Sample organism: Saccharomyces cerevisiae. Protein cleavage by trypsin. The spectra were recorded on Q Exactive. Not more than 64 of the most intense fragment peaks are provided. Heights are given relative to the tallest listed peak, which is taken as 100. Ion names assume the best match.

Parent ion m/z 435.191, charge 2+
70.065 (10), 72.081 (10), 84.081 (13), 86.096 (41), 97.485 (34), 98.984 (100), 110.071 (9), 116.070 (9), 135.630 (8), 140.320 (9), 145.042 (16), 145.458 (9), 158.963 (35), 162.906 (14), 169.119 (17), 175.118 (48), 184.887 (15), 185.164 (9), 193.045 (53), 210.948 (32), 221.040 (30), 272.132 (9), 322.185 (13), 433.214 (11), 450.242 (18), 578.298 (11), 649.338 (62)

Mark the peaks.
  175.12 y1
  322.19 y2
  450.24 y3
  578.30 y4
  649.34 y5
  221.04 b2
  433.21 y3-17
  193.05 a2

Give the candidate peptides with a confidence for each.
AC(mmts)AQQFR (confident, 99%)